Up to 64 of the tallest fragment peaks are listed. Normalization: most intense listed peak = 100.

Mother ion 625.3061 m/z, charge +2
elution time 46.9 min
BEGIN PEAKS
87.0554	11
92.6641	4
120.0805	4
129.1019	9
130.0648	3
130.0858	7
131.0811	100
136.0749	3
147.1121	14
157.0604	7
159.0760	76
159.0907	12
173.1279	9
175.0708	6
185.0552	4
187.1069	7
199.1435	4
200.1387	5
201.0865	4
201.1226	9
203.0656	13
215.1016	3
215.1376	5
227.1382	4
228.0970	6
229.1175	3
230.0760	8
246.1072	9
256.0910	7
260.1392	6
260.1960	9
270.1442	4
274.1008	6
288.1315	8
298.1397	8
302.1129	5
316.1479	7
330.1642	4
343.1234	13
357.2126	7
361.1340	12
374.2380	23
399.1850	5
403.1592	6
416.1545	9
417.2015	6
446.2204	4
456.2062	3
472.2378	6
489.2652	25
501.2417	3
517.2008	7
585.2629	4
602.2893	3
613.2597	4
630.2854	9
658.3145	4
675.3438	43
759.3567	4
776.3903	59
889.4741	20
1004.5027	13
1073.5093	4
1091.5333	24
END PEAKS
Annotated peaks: 147.11 [y1], 260.20 [y2], 374.24 [y3], 489.27 [y4], 675.34 [y5], 776.39 [y6], 889.47 [y7], 1004.50 [y8], 1091.53 [y9], 159.08 [b2], 246.11 [b3], 361.13 [b4], 129.10 [y1-18], 130.09 [y1-17], 357.21 [y3-17], 472.24 [y4-17], 658.31 [y5-17], 228.10 [b3-18], 343.12 [b4-18], 456.21 [b5-18], 131.08 [a2], 175.07 [int SD-28], 185.06 [int SD-18], 201.12 [int DL-28], 203.07 [int SD], 215.14 [int LT], 229.12 [int DL], 230.08 [int DN], 256.09 [int ASD-18], 260.14 [int TW-28], 274.10 [int ASD], 288.13 [int TW], 298.14 [int SDL-18], 302.11 [int WD], 316.15 [int SDL], 330.16 [int DLT], 403.16 [int TWD], 416.15 [int WDN], 517.20 [int TWDN], 87.06 [Imm-N], 159.09 [Imm-W]
Putative peptide: SASDLTWDNLK
ID confidence: 99%
Other contenders: nothing close
Modified residues: none | Backbone bonds with an ion: 9 of 10 | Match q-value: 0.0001 | Source protein: Serotransferrin (TF, P02787) | Position in protein: 454-464 | Neutral mass: 1248.598 Da | Stretches of unproven order: S1-A2

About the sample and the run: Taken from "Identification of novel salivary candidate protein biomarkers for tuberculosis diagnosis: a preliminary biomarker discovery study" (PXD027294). The origin of the sample is Homo sapiens. Salivary proteins methanol/chloroform precipitated, FASP trypsin digestion, C18 desalting; nanoLC C18 (60 min 6-40% acetonitrile gradient) on Q Exactive Orbitrap, top-10 data-dependent acquisition, positive mode. Conditions of this sample: material: saliva. The proteins had been digested by trypsin. How were the spectra acquired? On Q Exactive, using HCD.